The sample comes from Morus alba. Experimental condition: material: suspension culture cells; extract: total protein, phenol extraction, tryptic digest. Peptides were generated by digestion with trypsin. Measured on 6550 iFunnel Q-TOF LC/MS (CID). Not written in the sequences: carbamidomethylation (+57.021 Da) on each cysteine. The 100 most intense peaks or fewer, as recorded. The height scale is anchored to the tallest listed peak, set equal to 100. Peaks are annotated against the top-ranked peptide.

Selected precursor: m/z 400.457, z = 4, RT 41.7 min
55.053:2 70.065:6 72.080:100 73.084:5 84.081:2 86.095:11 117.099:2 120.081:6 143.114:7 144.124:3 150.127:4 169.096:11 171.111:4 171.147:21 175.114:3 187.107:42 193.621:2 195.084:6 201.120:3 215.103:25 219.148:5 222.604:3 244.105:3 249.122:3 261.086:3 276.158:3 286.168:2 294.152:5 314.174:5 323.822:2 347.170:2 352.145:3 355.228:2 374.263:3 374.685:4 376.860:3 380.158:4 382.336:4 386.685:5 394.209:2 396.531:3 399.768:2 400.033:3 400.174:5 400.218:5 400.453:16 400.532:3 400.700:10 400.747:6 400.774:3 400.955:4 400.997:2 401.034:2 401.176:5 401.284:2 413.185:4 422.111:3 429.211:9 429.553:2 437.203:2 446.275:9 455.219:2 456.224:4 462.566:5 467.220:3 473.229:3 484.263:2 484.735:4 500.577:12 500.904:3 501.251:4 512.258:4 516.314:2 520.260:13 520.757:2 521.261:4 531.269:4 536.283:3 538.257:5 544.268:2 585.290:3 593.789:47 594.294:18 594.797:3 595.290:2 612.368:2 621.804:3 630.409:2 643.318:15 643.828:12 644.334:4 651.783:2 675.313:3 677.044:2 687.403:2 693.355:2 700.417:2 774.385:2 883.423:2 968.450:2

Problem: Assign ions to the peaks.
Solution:
immonium V 72.080
immonium V 13C 73.084
immonium F 120.081
a2 187.107
internal-GH 195.084
b2 215.103
internal-GHV 294.152
b3 314.174
y9(3+) 347.170
precursor(4+) 400.453
y11(3+) 429.211
y7(2+) 456.224
y3 467.220
y8(2+) 484.735
y13(3+) 500.577
y9(2+) 520.260
y9(2+) 13C 520.757
b10(2+) 531.269
y4 538.257
y10(2+) 593.789
y10(2+) 13C 594.294
y10(2+) 13C2 594.797
y11(2+) 643.318
y5 675.313
y6 774.385
y8 968.450

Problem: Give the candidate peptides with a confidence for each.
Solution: VDVVFAGHVHAYER (secure, 99%)

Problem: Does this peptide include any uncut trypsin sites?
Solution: No.

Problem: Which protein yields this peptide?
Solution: Purple acid phosphatase (L484_019406, W9SFG9, Morus notabilis), residues 351 to 364 (shared; other genes: 1).

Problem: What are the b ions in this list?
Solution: b2, b3 and b10.

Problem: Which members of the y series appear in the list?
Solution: y3, y4, y5, y6, y7, y8, y9, y10, y11 and y13.